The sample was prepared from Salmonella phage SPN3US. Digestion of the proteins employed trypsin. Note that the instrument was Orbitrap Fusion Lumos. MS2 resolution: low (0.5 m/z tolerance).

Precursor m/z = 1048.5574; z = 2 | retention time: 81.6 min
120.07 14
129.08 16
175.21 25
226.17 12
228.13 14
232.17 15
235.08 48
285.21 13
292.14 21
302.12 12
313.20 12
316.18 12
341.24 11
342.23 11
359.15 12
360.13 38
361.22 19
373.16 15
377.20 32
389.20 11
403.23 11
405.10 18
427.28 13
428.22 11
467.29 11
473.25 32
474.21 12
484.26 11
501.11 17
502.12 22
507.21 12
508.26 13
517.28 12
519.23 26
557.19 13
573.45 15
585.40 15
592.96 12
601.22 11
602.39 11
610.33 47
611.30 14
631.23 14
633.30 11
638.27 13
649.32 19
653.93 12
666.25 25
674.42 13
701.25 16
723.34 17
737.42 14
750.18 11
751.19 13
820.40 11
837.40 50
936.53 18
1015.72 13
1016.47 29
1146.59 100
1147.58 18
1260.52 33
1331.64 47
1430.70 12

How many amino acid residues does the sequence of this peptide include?
Residue count: 19.

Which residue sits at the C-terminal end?
The residue is arginine (R).

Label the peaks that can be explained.
y1 +R = 175.21 | y2 +G = 232.17 | y3 +Q = 360.13 | y4 +L = 473.25 | y5 +H = 610.33 | y6 +I = 723.34 | y7 +N = 837.40 | y8 +V = 936.53 | y10 +PL = 1146.59 | y11 +N = 1260.52 | y12 +A = 1331.64 | y13 +V = 1430.70 | b2 +M[Oxidation]S = 235.08 | b3 +G = 292.14 | b4 +I = 405.10 | b5 +N = 519.23 | b6 +F = 666.25 | y7-NH3 = 820.40 | b5-H2O = 501.11 | b5-NH3 = 502.12 | b6-NH3 = 649.32 | a4 = 377.20 | a6 = 638.27 | a7 = 737.42 | immonium F = 120.07 | y4 M+1 = 474.21 | y5 M+1 = 611.30 | y10 M+1 = 1147.58

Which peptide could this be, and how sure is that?
M[Oxidation]SGINFVANPLVNIHLQGR
Assignment confidence: confident

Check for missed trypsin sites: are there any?
Count: 0.